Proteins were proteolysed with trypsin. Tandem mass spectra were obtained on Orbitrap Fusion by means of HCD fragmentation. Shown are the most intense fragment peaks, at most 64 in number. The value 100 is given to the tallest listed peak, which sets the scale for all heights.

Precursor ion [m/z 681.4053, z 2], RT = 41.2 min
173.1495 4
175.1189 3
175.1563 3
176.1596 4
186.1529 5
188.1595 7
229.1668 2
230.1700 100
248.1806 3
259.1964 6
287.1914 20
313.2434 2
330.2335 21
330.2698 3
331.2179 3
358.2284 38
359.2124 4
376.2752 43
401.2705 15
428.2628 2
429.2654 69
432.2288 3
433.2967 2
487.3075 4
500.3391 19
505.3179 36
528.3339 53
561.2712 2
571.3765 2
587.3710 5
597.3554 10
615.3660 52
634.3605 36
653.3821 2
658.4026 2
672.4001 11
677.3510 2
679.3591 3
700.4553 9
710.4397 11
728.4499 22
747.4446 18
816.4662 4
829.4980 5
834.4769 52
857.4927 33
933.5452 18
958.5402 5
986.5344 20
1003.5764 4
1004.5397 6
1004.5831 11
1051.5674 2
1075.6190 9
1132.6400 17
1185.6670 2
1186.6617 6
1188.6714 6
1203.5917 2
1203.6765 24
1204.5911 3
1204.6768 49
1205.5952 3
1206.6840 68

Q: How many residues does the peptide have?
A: 9 residues in total.

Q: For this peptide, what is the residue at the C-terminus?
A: K = lysine.

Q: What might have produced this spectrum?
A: [TMT6plex]-GAAVSIEEK[TMT6plex]
Certainty: very strong

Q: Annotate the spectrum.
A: 230.1700 intact tag; 259.1964 a1+; 287.1914 b1+; 330.2335 a2+; 358.2284 b2+; 376.2752 y1+; 401.2705 a3+; 429.2654 b3+; 487.3075 y2-H2O+; 500.3391 a4+; 505.3179 y2+; 528.3339 b4+; 587.3710 a5+; 597.3554 b5-H2O+; 615.3660 b5+; 634.3605 y3+; 672.4001 precursor-H2O++; 700.4553 a6+; 710.4397 b6-H2O+; 728.4499 b6+; 747.4446 y4+; 816.4662 y5-H2O+; 829.4980 a7+; 834.4769 y5+; 857.4927 b7+; 933.5452 y6+; 958.5402 a8+; 986.5344 b8+; 1004.5831 y7+; 1075.6190 y8+

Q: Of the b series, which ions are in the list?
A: b1, b2, b3, b4, b5, b6, b7 and b8.